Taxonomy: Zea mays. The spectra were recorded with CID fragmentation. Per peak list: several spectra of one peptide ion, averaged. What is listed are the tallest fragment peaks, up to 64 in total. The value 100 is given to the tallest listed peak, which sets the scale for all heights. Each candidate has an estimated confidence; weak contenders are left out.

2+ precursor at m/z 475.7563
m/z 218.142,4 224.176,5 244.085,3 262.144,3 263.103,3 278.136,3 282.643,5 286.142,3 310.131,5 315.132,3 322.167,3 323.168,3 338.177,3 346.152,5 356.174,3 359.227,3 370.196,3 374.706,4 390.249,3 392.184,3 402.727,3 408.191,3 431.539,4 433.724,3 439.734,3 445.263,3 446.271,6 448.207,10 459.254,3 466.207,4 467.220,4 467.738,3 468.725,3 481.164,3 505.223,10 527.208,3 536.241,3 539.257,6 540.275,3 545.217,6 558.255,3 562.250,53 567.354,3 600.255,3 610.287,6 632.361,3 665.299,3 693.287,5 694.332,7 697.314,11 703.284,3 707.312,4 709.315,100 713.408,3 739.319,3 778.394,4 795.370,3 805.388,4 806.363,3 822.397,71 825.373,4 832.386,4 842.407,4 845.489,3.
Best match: KLFGGGESR (confidence 0.99)
Formula: C41H67N13O13
Monoisotopic mass: 949.4981 Da
Peak annotations:
internal-GGE	244.09
y2	262.14
y7-H2O^2+	346.15
b4	446.27
y4	448.21
y5	505.22
y6-NH3	545.22
y6	562.25
y7	709.32
y8	822.40